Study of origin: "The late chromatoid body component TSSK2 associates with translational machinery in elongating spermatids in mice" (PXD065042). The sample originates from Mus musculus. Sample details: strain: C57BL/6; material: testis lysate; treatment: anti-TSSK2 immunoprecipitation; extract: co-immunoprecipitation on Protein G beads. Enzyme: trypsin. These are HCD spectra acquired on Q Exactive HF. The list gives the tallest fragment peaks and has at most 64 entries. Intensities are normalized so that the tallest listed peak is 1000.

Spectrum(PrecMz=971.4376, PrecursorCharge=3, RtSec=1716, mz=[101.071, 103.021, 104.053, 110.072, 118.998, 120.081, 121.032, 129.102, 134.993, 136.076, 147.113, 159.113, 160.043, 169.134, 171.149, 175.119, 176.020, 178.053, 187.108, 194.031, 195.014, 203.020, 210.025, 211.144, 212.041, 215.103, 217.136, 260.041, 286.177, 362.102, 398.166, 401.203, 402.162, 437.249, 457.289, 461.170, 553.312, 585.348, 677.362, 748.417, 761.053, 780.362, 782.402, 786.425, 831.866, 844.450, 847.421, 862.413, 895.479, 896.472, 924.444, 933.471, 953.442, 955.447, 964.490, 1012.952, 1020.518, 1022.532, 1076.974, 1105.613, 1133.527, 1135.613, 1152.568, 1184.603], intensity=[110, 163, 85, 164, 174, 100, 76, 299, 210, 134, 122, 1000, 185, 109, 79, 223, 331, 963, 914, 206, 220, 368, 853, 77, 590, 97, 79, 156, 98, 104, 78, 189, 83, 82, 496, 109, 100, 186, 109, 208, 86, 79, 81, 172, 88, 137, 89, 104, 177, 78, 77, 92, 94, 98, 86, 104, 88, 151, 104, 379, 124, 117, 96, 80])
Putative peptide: SVVDMDLEDTDDGDDNAPLFYQPGKR - probable, 90%
PTMs: none; Calculated mass: 2911.2818 Da; Error: +3.1 ppm; Matched intensity: 39%; Backbone bonds with an ion: 11 of 25; Protein match: E3 ubiquitin-protein ligase UBR5 (Ubr5, Q80TP3); Location: 2479-2504
Fragment assignments: 101.071 -> imm(Q); 104.053 -> imm(M); 120.081 -> imm(F); 136.076 -> imm(Y); 159.113 -> a2; 175.119 -> y1; 187.108 -> b2; 286.177 -> b3; 362.102 -> internal-DMD; 398.166 -> internal-DNAP; 401.203 -> b4; 457.289 -> y4; 461.170 -> internal-VDMD; 553.312 -> y9^2; 585.348 -> y5; 748.417 -> y6; 895.479 -> y7; 1076.974 -> y19^2; 1105.613 -> y9; 1133.527 -> y20^2